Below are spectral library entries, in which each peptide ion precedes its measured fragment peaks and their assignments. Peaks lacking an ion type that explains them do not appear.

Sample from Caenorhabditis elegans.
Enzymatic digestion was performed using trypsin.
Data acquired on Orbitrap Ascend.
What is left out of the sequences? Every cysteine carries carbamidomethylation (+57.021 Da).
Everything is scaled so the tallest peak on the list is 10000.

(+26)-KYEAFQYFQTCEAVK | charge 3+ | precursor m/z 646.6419
120.081: 10000 immonium F
129.102: 726 y1-H2O
130.086: 1006 y1-NH3
136.076: 7871 immonium Y
147.113: 2012 y1
155.118: 540 b1
246.181: 576 y2
262.086: 409 internal TC
276.134: 1400 internal FQ
290.081: 330 internal CE
317.219: 701 y3
318.182: 294 b2
333.171: 377 b5++
354.172: 373 y6++
361.118: 721 internal CEA
391.129: 316 internal TCE
397.198: 1066 b6++
409.198: 782 y7-H2O++
446.261: 506 y4
447.224: 656 b3
462.165: 633 internal TCEA
478.730: 880 b7++
482.732: 539 y8-H2O++
483.227: 562 y8-NH3++
491.737: 554 y8++
501.234: 311 b4-NH3
518.260: 2576 b4
606.292: 2213 y5
640.639: 339 prec-H2O+++
640.972: 483 prec-NH3+++
665.331: 3455 b5
707.339: 7593 y6
775.379: 424 b6-H2O
776.362: 1364 b6-NH3
793.388: 7554 b6
817.388: 1578 y7-H2O
818.372: 3386 y7-NH3
835.398: 7656 y7
928.453: 683 a7
938.440: 362 b7-H2O
939.426: 1263 b7-NH3
956.451: 7739 b7
964.457: 806 y8-H2O
982.467: 4980 y8
1103.520: 1486 b8
1127.517: 471 y9-H2O
1128.506: 545 y9-NH3
1145.530: 2390 y9
1231.580: 516 b9
Confidence: 0.85